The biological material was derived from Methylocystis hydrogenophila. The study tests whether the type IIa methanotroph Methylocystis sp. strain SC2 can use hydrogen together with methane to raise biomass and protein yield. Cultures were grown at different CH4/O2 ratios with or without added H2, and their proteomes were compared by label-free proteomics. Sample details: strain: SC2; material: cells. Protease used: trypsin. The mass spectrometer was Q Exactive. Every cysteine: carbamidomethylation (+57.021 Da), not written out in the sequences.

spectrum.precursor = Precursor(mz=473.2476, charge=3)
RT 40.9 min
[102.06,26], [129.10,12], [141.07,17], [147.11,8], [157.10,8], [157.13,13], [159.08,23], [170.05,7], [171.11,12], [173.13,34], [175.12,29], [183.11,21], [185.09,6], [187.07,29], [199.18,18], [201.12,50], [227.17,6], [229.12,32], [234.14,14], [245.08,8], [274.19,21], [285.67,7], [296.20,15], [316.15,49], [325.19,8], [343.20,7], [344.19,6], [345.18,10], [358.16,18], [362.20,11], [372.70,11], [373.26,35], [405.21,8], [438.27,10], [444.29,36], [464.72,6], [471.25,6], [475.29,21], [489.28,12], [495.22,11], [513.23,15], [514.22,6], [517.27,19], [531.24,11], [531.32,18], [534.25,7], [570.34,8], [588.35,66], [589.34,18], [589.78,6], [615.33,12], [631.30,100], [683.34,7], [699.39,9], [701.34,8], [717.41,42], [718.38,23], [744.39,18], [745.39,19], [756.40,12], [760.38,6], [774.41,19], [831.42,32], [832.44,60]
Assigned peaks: {"imm(E)": 102.06, "a2": 157.10, "y1": 175.12, "b2": 185.09, "y2": 274.19, "y6-H2O^2+": 285.67, "y3": 373.26, "y4": 444.29, "b6-H2O": 513.23, "b6": 531.24, "y5": 531.32, "y6-H2O": 570.34, "y6": 588.35, "b8-H2O": 683.34, "b8": 701.34, "y8-H2O": 756.40, "y8": 774.41}
Assignment: SPGTTSLGEGSAVVR
Assignment confidence: 0.99
Molecular formula: C58H100N18O23 | Monoisotopic mass: 1416.7209 Da | Precursor mass error: +0.1 ppm | Matched intensity: 27% | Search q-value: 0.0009 | Protein match: Energy transducer TonB (F7D13_11005, A0ABX6EJ95)